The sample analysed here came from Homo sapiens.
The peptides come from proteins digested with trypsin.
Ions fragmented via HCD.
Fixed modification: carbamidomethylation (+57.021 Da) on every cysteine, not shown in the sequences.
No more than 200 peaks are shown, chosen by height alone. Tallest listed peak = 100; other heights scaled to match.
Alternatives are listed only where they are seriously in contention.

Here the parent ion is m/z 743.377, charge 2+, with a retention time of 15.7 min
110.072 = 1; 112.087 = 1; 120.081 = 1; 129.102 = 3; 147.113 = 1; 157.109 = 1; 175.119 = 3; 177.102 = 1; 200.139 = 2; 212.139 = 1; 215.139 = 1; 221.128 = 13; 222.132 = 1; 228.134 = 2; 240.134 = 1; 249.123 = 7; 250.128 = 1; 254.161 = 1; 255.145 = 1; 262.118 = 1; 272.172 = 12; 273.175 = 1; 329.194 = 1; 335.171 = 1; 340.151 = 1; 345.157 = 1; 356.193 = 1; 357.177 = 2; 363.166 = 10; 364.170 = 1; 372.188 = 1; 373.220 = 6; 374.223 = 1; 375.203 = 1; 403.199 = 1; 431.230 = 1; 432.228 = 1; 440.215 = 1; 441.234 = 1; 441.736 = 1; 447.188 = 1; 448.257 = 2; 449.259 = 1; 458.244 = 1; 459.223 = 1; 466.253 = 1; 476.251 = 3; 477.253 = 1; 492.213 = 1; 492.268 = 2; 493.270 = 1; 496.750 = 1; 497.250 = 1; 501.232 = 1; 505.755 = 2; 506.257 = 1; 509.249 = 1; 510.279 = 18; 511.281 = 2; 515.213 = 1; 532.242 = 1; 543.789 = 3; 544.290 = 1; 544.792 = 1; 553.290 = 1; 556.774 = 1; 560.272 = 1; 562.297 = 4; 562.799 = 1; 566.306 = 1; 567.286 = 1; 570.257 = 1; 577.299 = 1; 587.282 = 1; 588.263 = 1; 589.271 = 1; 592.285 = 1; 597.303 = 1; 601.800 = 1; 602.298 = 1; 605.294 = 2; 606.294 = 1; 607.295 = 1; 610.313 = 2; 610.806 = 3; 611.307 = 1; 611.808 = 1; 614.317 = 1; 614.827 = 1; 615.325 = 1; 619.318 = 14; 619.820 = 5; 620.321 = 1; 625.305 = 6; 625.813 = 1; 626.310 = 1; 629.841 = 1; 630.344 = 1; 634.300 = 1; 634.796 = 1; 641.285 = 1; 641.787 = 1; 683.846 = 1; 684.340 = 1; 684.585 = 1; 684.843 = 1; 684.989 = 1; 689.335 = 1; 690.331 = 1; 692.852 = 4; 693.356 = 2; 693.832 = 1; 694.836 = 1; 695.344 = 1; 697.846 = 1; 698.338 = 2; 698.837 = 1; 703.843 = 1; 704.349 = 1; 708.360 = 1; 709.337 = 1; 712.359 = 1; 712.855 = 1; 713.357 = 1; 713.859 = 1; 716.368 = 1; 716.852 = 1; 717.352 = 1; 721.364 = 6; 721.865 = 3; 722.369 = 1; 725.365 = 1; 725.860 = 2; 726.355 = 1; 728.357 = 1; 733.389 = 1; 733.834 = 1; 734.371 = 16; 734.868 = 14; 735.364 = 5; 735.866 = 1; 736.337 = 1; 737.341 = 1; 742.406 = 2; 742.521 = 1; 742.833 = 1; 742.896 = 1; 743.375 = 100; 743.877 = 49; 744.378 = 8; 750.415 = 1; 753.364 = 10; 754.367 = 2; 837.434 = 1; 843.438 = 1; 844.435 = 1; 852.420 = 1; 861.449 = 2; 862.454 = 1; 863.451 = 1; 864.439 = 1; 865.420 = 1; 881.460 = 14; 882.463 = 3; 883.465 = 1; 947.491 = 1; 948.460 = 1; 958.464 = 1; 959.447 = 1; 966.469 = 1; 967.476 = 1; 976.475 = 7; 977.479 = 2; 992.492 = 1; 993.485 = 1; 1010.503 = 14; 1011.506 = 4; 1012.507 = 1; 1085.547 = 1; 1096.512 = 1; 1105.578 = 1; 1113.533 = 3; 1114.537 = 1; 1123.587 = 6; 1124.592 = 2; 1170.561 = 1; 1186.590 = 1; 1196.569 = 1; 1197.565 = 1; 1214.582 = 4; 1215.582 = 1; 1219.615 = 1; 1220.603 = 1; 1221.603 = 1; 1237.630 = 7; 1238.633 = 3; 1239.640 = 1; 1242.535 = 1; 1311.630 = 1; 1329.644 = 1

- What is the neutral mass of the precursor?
  Neutral mass = 2 × (m/z − 1.00728) = 1484.739 Da.

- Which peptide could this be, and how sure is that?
  TFNLEKQN(deam)HTPR - confident

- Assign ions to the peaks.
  {"175.119": "y1+", "272.172": "y2+", "373.220": "y3+", "510.279": "y4+", "625.305": "y5+", "753.364": "y6+", "881.460": "y7+", "441.234": "y7++", "1010.503": "y8+", "505.755": "y8++", "1123.587": "y9+", "562.297": "y9++", "1237.630": "y10+", "619.318": "y10++", "692.852": "y11++", "249.123": "b2+", "363.166": "b3+", "476.251": "b4+", "605.294": "b5+", "733.389": "b6+", "861.449": "b7+", "431.230": "b7++", "976.475": "b8+", "1113.533": "b9+", "1214.582": "b10+", "1311.630": "b11+", "157.109": "y1-H2O+", "254.161": "y2-H2O+", "255.145": "y2-NH3+", "356.193": "y3-NH3+", "492.268": "y4-H2O+", "607.295": "y5-H2O+", "736.337": "y6-NH3+", "863.451": "y7-H2O+", "864.439": "y7-NH3+", "432.228": "y7-H2O++", "992.492": "y8-H2O+", "496.750": "y8-H2O++", "1105.578": "y9-H2O+", "553.290": "y9-H2O++", "1219.615": "y10-H2O+", "1220.603": "y10-NH3+", "610.313": "y10-H2O++", "610.806": "y10-NH3++", "683.846": "y11-H2O++", "684.340": "y11-NH3++", "345.157": "b3-H2O+", "458.244": "b4-H2O+", "459.223": "b4-NH3+", "587.282": "b5-H2O+", "588.263": "b5-NH3+", "716.368": "b6-NH3+", "843.438": "b7-H2O+", "958.464": "b8-H2O+", "959.447": "b8-NH3+", "1096.512": "b9-NH3+", "1196.569": "b10-H2O+", "221.128": "a2+", "335.171": "a3+", "448.257": "a4+", "577.299": "a5+", "1186.590": "a10+", "734.371": "precursor-H2O++", "743.375": "precursor++", "200.139": "int. NL-CO", "228.134": "int. NL", "262.118": "int. FN", "357.177": "int. NLE", "372.188": "int. KQN(deam)", "375.203": "int. FNL", "501.232": "int. EKQN(deam)", "509.249": "int. KQN(deam)H", "110.072": "Imm-H", "112.087": "Imm-R-NH3", "120.081": "Imm-F", "222.132": "a2+ isotope", "250.128": "b2+ isotope", "273.175": "y2+ isotope", "364.170": "b3+ isotope", "374.223": "y3+ isotope", "441.736": "y7++ isotope", "449.259": "a4+ isotope", "477.253": "b4+ isotope", "493.270": "y4-H2O+ isotope", "497.250": "y8-H2O++ isotope", "506.257": "y8++ isotope", "511.281": "y4+ isotope", "562.799": "y9++ isotope", "589.271": "b5-NH3+ isotope", "606.294": "b5+ isotope", "611.307": "y10-NH3++ isotope", "611.808": "y10-NH3++ 2nd isotope", "619.820": "y10++ isotope", "620.321": "y10++ 2nd isotope", "626.310": "y5+ isotope", "684.843": "y11-NH3++ isotope", "693.356": "y11++ isotope", "734.868": "precursor-H2O++ isotope", "735.364": "precursor-H2O++ 2nd isotope", "735.866": "precursor-H2O++ 3rd isotope", "737.341": "y6-NH3+ isotope", "743.877": "precursor++ isotope", "744.378": "precursor++ 2nd isotope", "754.367": "y6+ isotope", "844.435": "b7-H2O+ isotope", "862.454": "b7+ isotope", "882.463": "y7+ isotope", "883.465": "y7+ 2nd isotope", "977.479": "b8+ isotope", "1011.506": "y8+ isotope", "1012.507": "y8+ 2nd isotope", "1114.537": "b9+ isotope", "1124.592": "y9+ isotope", "1197.565": "b10-H2O+ isotope", "1215.582": "b10+ isotope", "1221.603": "y10-NH3+ isotope", "1238.633": "y10+ isotope", "1239.640": "y10+ 2nd isotope"}

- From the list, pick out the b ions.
  b2, b3, b4, b5, b6, b7, b8, b9, b10 and b11.

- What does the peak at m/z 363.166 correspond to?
  Peak m/z 363.166 -> b3+: the first 3 residues (TFN), charge 1+.

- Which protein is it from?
  Non-POU domain-containing octamer-binding protein (NONO, Q15233), residues 6 to 17.